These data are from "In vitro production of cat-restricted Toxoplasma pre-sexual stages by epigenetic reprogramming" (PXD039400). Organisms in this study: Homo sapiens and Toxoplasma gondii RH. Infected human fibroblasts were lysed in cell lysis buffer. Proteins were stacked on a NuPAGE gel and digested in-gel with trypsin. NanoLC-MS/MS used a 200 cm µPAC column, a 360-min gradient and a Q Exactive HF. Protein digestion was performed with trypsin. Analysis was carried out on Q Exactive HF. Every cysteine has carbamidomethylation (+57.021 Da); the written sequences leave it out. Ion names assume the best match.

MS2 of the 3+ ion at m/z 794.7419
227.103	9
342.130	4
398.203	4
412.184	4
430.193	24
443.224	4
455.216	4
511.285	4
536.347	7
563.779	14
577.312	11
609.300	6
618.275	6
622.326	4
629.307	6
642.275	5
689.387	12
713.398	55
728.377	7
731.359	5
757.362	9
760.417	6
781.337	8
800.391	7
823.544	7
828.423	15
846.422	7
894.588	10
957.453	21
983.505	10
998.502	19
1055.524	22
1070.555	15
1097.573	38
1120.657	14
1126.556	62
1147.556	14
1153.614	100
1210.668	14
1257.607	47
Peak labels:
b11: 1126.556
b12: 1257.607
y4: 430.193
b10: 1055.524
b9: 998.502
b11²⁺: 563.779
b6: 609.300
b12²⁺: 629.307
y4-H2O: 412.184
Top hit: TAAHDLFLEGAMIEVLQIPEGQ [0.90]
PTMs: none
Theoretical neutral mass: 2381.1937 Da
Backbone bonds with an ion: 6 of 21
Source protein: TPR domain-containing protein (BN1205_050230, A0A0F7UNU7)
Location: 415-436
Stretches of unproven order: T1-L6, F7-E9, I13-I18, P19-Q22